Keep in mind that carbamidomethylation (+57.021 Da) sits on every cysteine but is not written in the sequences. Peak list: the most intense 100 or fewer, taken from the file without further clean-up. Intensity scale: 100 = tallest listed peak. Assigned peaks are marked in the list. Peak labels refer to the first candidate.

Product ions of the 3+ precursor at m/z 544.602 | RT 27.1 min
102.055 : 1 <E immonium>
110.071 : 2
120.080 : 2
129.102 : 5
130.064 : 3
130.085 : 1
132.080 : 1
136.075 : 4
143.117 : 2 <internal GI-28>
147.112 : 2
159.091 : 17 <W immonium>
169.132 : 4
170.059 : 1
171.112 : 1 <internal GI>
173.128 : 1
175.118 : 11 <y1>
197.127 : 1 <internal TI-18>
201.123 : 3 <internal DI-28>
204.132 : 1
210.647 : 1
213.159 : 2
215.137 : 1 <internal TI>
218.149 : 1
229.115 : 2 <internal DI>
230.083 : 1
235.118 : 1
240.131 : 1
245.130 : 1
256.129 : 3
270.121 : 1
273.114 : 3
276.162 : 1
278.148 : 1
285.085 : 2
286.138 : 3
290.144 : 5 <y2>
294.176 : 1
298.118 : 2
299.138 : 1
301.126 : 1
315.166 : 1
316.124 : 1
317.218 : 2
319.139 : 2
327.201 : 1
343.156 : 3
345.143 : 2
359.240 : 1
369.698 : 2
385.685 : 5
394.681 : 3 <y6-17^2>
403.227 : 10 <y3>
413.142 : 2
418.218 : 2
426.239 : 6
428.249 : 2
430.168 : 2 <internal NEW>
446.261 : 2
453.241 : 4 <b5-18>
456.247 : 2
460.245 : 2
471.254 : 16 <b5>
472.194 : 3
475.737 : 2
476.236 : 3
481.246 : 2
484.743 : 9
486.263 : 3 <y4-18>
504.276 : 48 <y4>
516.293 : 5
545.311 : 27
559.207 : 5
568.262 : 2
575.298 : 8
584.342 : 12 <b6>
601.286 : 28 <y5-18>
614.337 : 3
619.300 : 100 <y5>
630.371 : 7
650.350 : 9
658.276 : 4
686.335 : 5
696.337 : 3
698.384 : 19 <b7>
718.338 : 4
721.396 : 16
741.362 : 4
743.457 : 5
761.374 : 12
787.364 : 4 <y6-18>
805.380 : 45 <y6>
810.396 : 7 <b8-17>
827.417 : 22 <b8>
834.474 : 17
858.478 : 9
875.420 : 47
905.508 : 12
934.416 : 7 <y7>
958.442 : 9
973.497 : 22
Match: GGIKDINEWDTIDR
Est. probability: 0.99
Modifications: none
Molecular formula: C70H110N20O25
Explained intensity: 52%
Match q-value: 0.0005
Order not shown by the fragments: G1-D5

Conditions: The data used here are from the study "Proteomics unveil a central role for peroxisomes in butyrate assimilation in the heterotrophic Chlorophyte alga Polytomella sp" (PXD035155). Origin (species): Polytomella sp. SAG 198.80. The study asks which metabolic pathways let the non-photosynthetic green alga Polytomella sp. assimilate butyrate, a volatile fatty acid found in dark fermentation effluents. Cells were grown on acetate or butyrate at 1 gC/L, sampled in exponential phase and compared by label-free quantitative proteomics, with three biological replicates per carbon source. Recorded for this sample: strain: SAG 198.80; material: cells; medium: HAP medium with acetate (1 gC/L); time: exponential growth phase. The digestion used trypsin. The peptides were measured on Q Exactive HF.